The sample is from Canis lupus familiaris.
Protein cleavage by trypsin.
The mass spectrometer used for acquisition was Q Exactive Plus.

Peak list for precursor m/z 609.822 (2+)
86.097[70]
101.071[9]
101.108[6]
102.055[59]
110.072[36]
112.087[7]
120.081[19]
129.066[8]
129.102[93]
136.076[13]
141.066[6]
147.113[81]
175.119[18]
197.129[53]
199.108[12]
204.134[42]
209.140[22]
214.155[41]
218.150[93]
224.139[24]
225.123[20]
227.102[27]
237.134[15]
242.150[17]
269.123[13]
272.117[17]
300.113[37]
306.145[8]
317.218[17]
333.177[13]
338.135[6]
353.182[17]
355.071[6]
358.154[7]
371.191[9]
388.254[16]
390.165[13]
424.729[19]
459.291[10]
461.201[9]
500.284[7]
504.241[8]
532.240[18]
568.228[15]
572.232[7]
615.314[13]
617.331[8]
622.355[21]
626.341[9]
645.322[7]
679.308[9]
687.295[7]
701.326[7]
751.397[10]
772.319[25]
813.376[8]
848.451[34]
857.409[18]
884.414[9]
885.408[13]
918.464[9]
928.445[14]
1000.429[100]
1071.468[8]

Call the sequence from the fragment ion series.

Since the precursor at m/z 609.822 has charge 2+, its neutral mass is 1217.629 Da.

For the y series, read from the C-terminus and start from water plus a proton (19.018):
y1 147.113: +128.095 = K
y2 204.134: +57.021 = G
y3 317.218: +113.084 = L/I
y4 388.254: +71.036 = A
y5 459.291: +71.037 = A
y6 622.355: +163.064 = Y
y7 751.397: +129.042 = E
y8 848.451: +97.054 = P
From the last y ion up to MH+: 370.19 = residues not identified by this step

Stepping through the b ions from the N-terminus, beginning from a proton (1.007):
b2 242.150: +241.143 = a gap consistent with L/I + Q
b3 371.191: +129.041 = E

These steps get as far as [gap 241.143]EPEYAALGK, leaving the gaps open. Read L as L or I.

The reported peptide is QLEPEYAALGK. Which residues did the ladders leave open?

241.143 = QL (calculated 241.143)
Total: 1217.629 Da calculated, 1217.629 Da from the precursor.

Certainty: 0.99
Identified fragments: 86.097 immonium L/I; 101.071 a_1; 101.108 immonium K; 102.055 immonium E; 129.102 y_1-H2O; 136.076 immonium Y; 147.113 y_1; 204.134 y_2; 214.155 a_2; 224.139 b_2-H2O; 225.123 b_2-NH3; 242.150 b_2; 306.145 YAA internal; 317.218 y_3; 353.182 b_3-H2O; 371.191 b_3; 388.254 y_4; 390.165 PEY internal; 424.729 y_8^2; 459.291 y_5; 461.201 PEYA internal; 532.240 PEYAA internal; 622.355 y_6; 645.322 PEYAAL internal; 751.397 y_7; 813.376 b_7-H2O; 848.451 y_8; 884.414 b_8-H2O